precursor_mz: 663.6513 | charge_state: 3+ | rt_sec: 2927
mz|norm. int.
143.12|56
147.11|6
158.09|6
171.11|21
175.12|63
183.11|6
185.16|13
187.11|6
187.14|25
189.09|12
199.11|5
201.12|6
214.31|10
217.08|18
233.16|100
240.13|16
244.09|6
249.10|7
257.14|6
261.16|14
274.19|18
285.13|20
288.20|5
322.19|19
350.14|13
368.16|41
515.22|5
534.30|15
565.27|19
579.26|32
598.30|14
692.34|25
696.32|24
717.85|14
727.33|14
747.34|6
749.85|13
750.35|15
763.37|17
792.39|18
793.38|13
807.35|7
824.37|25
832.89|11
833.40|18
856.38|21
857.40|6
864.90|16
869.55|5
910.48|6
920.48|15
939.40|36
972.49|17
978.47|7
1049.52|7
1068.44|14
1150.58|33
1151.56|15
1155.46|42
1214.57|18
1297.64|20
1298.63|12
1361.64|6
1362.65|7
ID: FITEHFTEKEEYM(+15.99)IR (99%)
Modifications: oxidation on M13; Molecular formula: C90H133N21O28S; Protein: Metalloendopeptidase (DPMN_132826, A0A9D4FVU7); Position in protein: 140-154; Protein's organism: Dreissena polymorpha
Ion assignments:
ion	m/z
y1	175.12
y2	288.20
y4	598.30
y5	727.33
y6	856.38
y9	1214.57
y10	1361.64
y11(2+)	749.85
y13(2+)	864.90
b2	261.16
b11(2+)	696.32
y1-17	158.09
y4-64	534.30
y6-64	792.39
y7-64	920.48
y8-64	1049.52
y9-64	1150.58
y10-64	1297.64
y11-64(2+)	717.85
y13-64(2+)	832.89
a2	233.16
TEH-18 internal	350.14
TEH internal	368.16
TEHF internal	515.22
y11(2+) isotope	750.35
y13-64(2+) isotope	833.40
y10 isotope	1362.65
Another precursor seems to contribute: GISEDQMNEFR, 2+, precursor 663.29. Ions: b2 171.11, y2 322.19, y4 565.27, y6 824.37, y7 939.40, y8 1068.44

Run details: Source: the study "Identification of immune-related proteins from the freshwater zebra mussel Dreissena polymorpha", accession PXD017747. Sample origin: Dreissena polymorpha. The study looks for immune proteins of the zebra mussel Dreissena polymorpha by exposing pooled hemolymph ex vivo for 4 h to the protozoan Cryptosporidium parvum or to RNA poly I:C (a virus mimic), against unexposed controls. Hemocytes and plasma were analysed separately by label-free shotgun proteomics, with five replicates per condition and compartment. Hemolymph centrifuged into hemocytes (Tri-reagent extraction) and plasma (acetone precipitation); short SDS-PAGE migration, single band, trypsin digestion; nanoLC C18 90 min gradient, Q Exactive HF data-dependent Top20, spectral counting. The enzyme used for digestion was trypsin. The peptides were measured on Q Exactive HF.